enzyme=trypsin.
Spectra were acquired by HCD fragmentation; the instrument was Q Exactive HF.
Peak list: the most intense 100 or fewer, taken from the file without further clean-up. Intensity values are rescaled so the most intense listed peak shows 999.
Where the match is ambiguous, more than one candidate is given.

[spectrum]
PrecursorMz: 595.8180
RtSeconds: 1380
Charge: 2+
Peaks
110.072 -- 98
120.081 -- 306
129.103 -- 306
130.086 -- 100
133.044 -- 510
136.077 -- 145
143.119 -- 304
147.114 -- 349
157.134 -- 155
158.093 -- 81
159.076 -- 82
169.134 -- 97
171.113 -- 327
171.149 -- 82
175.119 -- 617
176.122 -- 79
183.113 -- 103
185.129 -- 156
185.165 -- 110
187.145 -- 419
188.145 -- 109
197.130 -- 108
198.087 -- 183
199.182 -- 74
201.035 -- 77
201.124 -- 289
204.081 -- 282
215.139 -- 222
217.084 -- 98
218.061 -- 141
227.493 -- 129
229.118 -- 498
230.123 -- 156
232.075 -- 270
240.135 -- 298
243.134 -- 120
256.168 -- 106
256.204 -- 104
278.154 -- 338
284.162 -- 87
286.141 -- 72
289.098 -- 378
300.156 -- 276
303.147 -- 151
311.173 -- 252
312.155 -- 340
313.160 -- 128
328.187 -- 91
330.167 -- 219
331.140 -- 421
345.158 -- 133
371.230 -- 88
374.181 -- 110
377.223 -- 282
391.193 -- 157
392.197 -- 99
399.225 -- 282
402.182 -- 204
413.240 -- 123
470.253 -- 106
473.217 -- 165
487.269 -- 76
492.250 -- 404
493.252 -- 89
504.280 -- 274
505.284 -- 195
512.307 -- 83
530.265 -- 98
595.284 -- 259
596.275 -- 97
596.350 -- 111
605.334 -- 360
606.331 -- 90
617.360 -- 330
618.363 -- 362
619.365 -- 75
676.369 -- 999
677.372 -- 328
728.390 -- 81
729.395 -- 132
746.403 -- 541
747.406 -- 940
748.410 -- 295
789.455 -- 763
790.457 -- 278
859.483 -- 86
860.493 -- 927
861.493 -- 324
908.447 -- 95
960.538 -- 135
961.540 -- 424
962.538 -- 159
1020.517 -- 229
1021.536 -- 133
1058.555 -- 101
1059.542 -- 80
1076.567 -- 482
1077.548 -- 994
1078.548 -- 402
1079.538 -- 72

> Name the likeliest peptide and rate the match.
1) IGC[Carbamidomethyl]AIAIDVMK, almost certain

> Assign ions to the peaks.
ion	m/z
y1-H2O	129.103
y1-NH3	130.086
imm C(cam)	133.044
a2	143.119
y1	147.114
b2	171.113
AIA internal	256.168
y2	278.154
GC[Carbamidomethyl]A internal	289.098
AID internal	300.156
a3	303.147
IDV internal	328.187
b3	331.140
C[Carbamidomethyl]AI internal	345.158
y3	377.223
AIDV internal	399.225
b4	402.182
IAID internal	413.240
y4	492.250
y4 isotope	493.252
y5	605.334
y6	676.369
y6 isotope	677.372
y7	789.455
y7 isotope	790.457
y8	860.493
y8 isotope	861.493
y9	1020.517
y10-H2O	1059.542
y10	1077.548
y10 isotope	1078.548